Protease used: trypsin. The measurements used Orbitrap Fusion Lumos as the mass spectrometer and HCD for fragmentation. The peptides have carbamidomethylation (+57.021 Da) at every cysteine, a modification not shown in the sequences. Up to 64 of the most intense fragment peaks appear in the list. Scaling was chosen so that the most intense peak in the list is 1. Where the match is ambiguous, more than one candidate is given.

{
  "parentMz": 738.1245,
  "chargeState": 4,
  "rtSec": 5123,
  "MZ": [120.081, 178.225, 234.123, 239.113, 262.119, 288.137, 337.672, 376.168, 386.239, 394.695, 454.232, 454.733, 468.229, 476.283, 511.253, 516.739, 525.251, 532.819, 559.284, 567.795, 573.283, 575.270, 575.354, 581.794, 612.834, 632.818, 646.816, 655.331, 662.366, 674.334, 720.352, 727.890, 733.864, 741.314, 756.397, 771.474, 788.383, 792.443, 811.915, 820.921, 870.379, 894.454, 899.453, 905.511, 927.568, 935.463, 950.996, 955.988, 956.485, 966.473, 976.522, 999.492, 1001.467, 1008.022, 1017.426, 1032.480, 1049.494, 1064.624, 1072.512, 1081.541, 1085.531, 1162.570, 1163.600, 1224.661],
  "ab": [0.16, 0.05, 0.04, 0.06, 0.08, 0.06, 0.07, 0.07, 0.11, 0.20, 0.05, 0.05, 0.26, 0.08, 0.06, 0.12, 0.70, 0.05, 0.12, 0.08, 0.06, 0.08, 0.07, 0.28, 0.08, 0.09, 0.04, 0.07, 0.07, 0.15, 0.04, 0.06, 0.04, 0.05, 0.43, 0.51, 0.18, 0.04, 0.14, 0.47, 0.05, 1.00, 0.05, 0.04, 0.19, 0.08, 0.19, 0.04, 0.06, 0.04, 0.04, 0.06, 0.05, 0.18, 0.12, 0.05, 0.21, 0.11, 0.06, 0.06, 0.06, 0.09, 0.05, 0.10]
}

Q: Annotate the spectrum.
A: 476.283 -> y4, 575.354 -> y5, 771.474 -> y7, 386.239 -> y7²⁺, 927.568 -> y9, 1064.624 -> y10, 532.819 -> y10²⁺, 1224.661 -> y11, 612.834 -> y11²⁺, 662.366 -> y12²⁺, 727.890 -> y13²⁺, 756.397 -> y14²⁺, 820.921 -> y15²⁺, 894.454 -> y16²⁺, 950.996 -> y17²⁺, 1008.022 -> y18²⁺, 1081.541 -> y19²⁺, 239.113 -> b2, 376.168 -> b3, 575.270 -> b5, 288.137 -> b5²⁺, 674.334 -> b6, 337.672 -> b6²⁺, 788.383 -> b7, 394.695 -> b7²⁺, 935.463 -> b8, 468.229 -> b8²⁺, 1049.494 -> b9, 525.251 -> b9²⁺, 1162.570 -> b10, 581.794 -> b10²⁺, 655.331 -> b11²⁺, 811.915 -> y15-H2O²⁺, 999.492 -> y18-NH3²⁺, 1032.480 -> b9-NH3, 516.739 -> b9-NH3²⁺, 573.283 -> b10-NH3²⁺, 646.816 -> b11-NH3²⁺, 733.864 -> parent-NH3⁴⁺, 234.123 -> NF-CO internal, 262.119 -> NF internal, 120.081 -> imm F

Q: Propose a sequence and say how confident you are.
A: THHQAVNFNIFEGMVCHGVPVVTISR, probability 99%

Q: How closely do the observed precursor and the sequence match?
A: Compared with the calculated m/z (738.1207), the error amounts to +5.1 ppm.